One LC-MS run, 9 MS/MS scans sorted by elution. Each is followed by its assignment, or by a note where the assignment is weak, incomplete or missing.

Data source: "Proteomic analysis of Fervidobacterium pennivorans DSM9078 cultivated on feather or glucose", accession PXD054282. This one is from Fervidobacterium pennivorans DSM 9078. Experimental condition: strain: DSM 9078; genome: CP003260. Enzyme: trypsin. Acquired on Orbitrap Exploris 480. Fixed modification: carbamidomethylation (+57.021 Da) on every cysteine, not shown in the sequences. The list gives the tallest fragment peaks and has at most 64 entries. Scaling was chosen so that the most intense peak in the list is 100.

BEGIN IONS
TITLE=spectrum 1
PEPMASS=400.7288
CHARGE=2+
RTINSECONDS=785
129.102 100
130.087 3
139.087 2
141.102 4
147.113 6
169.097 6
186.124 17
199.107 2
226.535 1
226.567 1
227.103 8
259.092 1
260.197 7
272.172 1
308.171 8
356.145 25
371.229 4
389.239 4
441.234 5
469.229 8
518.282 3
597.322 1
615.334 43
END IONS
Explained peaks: y(1)-H2O = 129.102, y(5) = 615.334, internal-PEE = 356.145, b(2) = 186.124, y(5)(2+) = 308.171, internal-PEEI = 469.229, y(2) = 260.197, y(1) = 147.113, b(2)-NH3 = 169.097, y(3)-H2O = 371.229, y(3) = 389.239, y(4) = 518.282, y(1)-NH3 = 130.087, y(5)-H2O = 597.322
ID: GKPEEIK (0.99)
Theoretical neutral mass: 799.4440 Da
Matched intensity: 90%
Protein's organism: Fervidobacterium pennivorans

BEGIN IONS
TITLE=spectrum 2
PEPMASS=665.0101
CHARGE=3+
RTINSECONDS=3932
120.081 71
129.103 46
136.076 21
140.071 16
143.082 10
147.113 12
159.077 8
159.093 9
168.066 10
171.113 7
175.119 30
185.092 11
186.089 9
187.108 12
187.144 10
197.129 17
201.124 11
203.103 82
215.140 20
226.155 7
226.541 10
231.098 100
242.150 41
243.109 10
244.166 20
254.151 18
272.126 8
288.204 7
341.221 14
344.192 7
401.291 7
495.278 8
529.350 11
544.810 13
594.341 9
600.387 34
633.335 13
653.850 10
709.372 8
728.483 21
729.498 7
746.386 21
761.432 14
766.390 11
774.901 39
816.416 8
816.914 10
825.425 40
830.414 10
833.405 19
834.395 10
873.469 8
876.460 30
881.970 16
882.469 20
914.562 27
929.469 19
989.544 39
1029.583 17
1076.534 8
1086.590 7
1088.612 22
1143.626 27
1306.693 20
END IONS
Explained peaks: b(2) = 231.098, a(2) = 203.103, internal-QL = 242.150, y(14)(2+) = 825.425, y(13)(2+) = 774.901, y(5) = 600.387, y(1) = 175.119, y(9) = 1143.626, y(7) = 914.562, y(6) = 728.483, Y immonium = 136.076, y(12)(2+) = 746.386, y(10) = 1306.693, internal-LT = 215.140, y(15)(2+) iso1 = 882.469, y(8) = 1029.583, internal-LT-H2O = 197.129, y(15)(2+) = 881.970, y(4) = 529.350, y(13)-NH3(2+) = 766.390, y(14)-NH3(2+) = 816.914, internal-LT-CO = 187.144, internal-GGQ = 243.109, y(10)(2+) = 653.850, internal-GQ = 186.089, W immonium = 159.093, y(11)-NH3(2+) = 709.372, y(14)-H2O(2+) = 816.416, internal-TG = 159.077, y(2) = 288.204, y(3) = 401.291
ID: TELTGGQYNDWKAQLLR (0.99)
Theoretical neutral mass: 1992.0065 Da
Matched intensity: 57%
Protein's organism: Fervidobacterium pennivorans

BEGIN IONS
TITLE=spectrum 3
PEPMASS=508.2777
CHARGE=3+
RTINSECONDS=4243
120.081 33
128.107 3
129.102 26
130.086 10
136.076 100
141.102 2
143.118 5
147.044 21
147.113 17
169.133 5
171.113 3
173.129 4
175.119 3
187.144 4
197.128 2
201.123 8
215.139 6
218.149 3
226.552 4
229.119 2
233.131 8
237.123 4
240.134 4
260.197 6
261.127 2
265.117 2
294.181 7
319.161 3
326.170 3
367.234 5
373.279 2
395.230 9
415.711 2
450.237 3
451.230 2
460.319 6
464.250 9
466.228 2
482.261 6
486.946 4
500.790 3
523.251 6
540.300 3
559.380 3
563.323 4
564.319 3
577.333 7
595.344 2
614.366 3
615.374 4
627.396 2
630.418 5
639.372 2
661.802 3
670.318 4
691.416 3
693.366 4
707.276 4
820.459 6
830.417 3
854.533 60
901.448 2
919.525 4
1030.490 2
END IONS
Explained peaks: y(1)-H2O = 129.102, y(1) = 147.113, y(1)-NH3 = 130.086, y(2)-NH3 = 201.123, a(2) = 233.131, y(7) = 820.459, y(5) = 563.323, y(8) = 919.525, p-CH4SO(3+) = 486.946, y(2) = 218.149, y(4) = 450.237, b(3)-CH4SO = 326.170, y(6) = 691.416, b(5)-CH4SO = 540.300, b(2)-CH4SO = 197.128, b(6)-CH4SO = 639.372, b(2) = 261.127
ID: M(ox)LETLVEKLTMAK (0.90)
Theoretical neutral mass: 1521.8146 Da
Matched intensity: 22%
Protein's organism: Fervidobacterium pennivorans

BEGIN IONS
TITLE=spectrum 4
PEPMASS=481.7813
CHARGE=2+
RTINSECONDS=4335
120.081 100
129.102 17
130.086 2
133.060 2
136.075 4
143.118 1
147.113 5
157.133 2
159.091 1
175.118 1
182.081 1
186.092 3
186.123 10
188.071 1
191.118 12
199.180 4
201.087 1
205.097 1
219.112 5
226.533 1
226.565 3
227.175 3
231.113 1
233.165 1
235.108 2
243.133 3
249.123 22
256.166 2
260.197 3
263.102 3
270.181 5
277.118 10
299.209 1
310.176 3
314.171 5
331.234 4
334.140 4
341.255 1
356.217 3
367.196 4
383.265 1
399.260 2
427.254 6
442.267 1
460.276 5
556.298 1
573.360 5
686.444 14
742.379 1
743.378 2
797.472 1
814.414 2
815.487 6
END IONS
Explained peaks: F immonium = 120.081, a(2) = 249.123, y(1)-H2O = 129.102, y(6) = 686.444, b(2) = 277.118, y(7) = 815.487, internal-LIEA = 427.254, y(5) = 573.360, y(4) = 460.276, y(1) = 147.113, internal-IEA = 314.171, internal-LI-CO = 199.180, y(3) = 331.234, internal-LI = 227.175, internal-ELI = 356.217, y(2) = 260.197, internal-EL = 243.133, y(1)-NH3 = 130.086, internal-EA = 201.087, y(7)-H2O = 797.472, y(4)-H2O = 442.267
ID: FELIEAIK (0.99)
Theoretical neutral mass: 961.5484 Da
Matched intensity: 72%
Protein's organism: Fervidobacterium pennivorans

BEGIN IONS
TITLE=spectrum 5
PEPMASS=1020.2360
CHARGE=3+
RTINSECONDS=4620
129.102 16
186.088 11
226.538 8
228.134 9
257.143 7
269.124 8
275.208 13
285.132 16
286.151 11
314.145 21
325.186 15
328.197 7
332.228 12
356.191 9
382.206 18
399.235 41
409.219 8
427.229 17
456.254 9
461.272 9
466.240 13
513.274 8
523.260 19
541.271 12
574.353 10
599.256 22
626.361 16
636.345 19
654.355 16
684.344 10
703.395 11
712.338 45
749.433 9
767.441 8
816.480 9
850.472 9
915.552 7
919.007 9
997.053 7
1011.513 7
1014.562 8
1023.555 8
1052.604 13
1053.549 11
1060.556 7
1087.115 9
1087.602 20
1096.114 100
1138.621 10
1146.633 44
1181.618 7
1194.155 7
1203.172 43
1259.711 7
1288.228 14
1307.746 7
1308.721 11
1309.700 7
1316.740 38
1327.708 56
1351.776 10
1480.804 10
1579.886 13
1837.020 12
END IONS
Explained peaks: y(21)(2+) = 1096.114, y(22)(2+) = 1146.633, y(23)(2+) = 1203.172, a(6) = 399.235, y(26)(2+) = 1316.740, b(5) = 314.145, y(21)-NH3(2+) = 1087.602, b(8)-H2O = 523.260, b(9)-H2O = 636.345, b(6) = 427.229, a(9) = 626.361, y(1)-H2O = 129.102, b(9) = 654.355, y(25)(2+) = 1288.228, y(9) = 1052.604, y(2) = 275.208, b(7)-H2O = 466.240, y(14) = 1579.886, y(17) = 1837.020, y(3) = 332.228, b(8) = 541.271, a(5) = 286.151, y(6) = 703.395, b(3) = 186.088, y(13) = 1480.804, y(12) = 1351.776, y(5) = 574.353, y(21)-H2O(2+) = 1087.115, b(11)-H2O = 850.472, y(4) = 461.272, y(17)(2+) = 919.007, y(7) = 816.480, b(10)-H2O = 749.433, internal-GLG = 228.134, p-NH3(3+) = 1014.562, b(10) = 767.441, a(8) = 513.274, b(6)-H2O = 409.219, y(26)-H2O(2+) = 1307.746, y(19)(2+) = 997.053, y(8) = 915.552, y(23)-H2O(2+) = 1194.155, y(24)(2+) = 1259.711
ID: AGGAGLGGILTPTGVGTVVENGKHVIEIEGKK (0.99)
Theoretical neutral mass: 3057.6822 Da
Matched intensity: 70%
Protein's organism: Fervidobacterium pennivorans

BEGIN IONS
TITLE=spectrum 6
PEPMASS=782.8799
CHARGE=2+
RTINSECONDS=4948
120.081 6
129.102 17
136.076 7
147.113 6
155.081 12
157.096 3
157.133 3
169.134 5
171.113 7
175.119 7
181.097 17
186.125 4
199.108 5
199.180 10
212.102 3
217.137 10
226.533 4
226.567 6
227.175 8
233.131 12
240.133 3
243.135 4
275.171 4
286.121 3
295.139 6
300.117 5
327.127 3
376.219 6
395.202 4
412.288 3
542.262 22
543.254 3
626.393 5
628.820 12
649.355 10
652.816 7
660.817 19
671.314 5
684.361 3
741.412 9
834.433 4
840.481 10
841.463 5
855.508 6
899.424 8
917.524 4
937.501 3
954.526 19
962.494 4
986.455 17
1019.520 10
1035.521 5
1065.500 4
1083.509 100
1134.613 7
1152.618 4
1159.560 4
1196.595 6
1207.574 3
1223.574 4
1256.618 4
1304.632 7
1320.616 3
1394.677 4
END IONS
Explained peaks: y(14)(2+) = 660.817, y(1)-H2O = 129.102, y(14)-CH4SO(2+) = 628.820, a(2) = 217.137, y(11) = 1019.520, y(4) = 376.219, y(1) = 147.113, y(3) = 275.171, y(8) = 834.433, y(10) = 962.494, y(13) = 1223.574, y(14) = 1320.616
ID: MIPGM(ox)GGAMDLVTGAK (0.70) / M(ox)IPGMGGAMDLVTGAK (0.20)
The peaks do not settle the modification site.
Protein's organism: Fervidobacterium pennivorans
Probable second peptide in the scan: IGKIDVDVNPTIPSDLEFGYR (3+), giving b(2) = 171.113, y(1) = 175.119, y(3) = 395.202, b(4) = 412.288, y(5) = 671.314, b(7) = 741.412, b(8) = 840.481, y(7) = 899.424, b(9) = 954.526, y(8) = 986.455, y(9) = 1083.509, b(11) = 1152.618, y(10) = 1196.595

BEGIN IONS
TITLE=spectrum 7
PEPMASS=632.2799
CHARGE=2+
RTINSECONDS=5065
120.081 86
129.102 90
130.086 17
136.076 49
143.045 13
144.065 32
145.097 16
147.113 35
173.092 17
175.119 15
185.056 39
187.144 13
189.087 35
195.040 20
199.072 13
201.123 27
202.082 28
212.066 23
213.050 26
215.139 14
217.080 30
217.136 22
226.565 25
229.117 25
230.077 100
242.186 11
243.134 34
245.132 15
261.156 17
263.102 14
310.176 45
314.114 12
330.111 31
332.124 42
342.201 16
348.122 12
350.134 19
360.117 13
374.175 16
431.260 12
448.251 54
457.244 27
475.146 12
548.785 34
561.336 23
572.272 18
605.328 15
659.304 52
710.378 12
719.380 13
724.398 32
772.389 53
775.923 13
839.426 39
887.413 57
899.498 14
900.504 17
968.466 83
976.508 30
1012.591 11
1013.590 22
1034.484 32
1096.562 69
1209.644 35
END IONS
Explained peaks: b(2) = 230.077, y(1)-H2O = 129.102, F immonium = 120.081, y(7) = 887.413, y(6) = 772.389, y(5) = 659.304, Y immonium = 136.076, y(2) = 310.176, internal-SDF-H2O = 332.124, y(1) = 147.113, y(8) = 1034.484, a(2) = 202.082, y(3) = 457.244, b(2)-NH3 = 213.050, b(2)-H2O = 212.066, internal-SDF = 350.134, y(4) = 572.272, y(1)-NH3 = 130.086, b(3)-NH3 = 360.117, b(4)-NH3 = 475.146
ID: DNFDLSDFYK (0.99)
Theoretical neutral mass: 1262.5455 Da
Matched intensity: 44%
Protein's organism: Fervidobacterium pennivorans

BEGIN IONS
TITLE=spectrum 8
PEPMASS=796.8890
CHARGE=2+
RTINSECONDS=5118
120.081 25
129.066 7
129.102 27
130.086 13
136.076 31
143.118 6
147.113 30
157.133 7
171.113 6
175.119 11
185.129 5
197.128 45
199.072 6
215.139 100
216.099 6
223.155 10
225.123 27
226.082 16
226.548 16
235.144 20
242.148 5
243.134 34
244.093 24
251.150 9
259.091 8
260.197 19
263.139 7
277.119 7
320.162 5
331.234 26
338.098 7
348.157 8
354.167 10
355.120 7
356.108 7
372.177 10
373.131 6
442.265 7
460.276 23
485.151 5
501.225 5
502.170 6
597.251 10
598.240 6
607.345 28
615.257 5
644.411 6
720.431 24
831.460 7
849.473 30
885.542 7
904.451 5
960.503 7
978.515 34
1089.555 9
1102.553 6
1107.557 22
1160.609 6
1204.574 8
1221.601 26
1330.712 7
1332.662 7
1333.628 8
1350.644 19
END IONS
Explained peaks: a(2) = 215.139, y(8) = 978.515, b(2) = 243.134, y(1) = 147.113, y(7) = 849.473, y(5) = 607.345, y(1)-H2O = 129.102, b(2)-H2O = 225.123, y(3) = 331.234, y(10) = 1221.601, F immonium = 120.081, internal-EN = 244.093, y(6) = 720.431, y(4) = 460.276, y(9) = 1107.557, y(11) = 1350.644, y(2) = 260.197, internal-EN-H2O = 226.082, y(1)-NH3 = 130.086, b(3)-H2O = 354.167, b(5)-H2O = 597.251, b(3) = 372.177, y(9)-H2O = 1089.555, internal-FEA = 348.157, y(11)-NH3 = 1333.628, internal-EE = 259.091, y(10)-NH3 = 1204.574, y(7)-H2O = 831.460, internal-AL-CO = 157.133, y(4)-H2O = 442.265, y(8)-H2O = 960.503, internal-FE = 277.119, internal-EN-CO = 216.099, b(5)-NH3 = 598.240, internal-AL = 185.129, b(5) = 615.257
ID: ELENEEELFEALK (0.99)
Theoretical neutral mass: 1591.7617 Da
Matched intensity: 71%
Protein's organism: Fervidobacterium pennivorans

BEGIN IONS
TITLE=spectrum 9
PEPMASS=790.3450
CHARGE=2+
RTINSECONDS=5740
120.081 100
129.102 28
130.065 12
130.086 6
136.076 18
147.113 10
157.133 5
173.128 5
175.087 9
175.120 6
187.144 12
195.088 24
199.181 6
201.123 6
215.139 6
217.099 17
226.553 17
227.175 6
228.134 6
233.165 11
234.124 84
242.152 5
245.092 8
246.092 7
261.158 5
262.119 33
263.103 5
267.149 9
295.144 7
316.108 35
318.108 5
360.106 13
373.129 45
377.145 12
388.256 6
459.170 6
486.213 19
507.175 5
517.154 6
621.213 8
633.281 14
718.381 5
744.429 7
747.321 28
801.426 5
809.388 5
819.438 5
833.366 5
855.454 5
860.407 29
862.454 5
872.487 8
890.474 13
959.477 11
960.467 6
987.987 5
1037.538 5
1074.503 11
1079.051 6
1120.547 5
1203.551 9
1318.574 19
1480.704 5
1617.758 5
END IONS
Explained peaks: F immonium = 120.081, a(2) = 234.124, y(3) = 373.129, y(2) = 316.108, b(2) = 262.119, y(7) = 860.407, y(6) = 747.321, internal-GH = 195.088, y(4) = 486.213, y(11) = 1318.574, y(5) = 633.281, internal-DED = 360.106, b(3) = 377.145, y(9) = 1074.503, y(8) = 959.477, internal-FI-CO = 233.165, y(10) = 1203.551, b(2)-NH3 = 245.092, b(5) = 621.213, internal-DEDV = 459.170, internal-IN = 228.134, b(7) = 833.366, internal-FI = 261.158, internal-FD = 263.103, internal-FDED = 507.175
ID: NFDEDVINFIGHC (0.99)
Theoretical neutral mass: 1578.6773 Da
Matched intensity: 64%
Protein's organism: Fervidobacterium pennivorans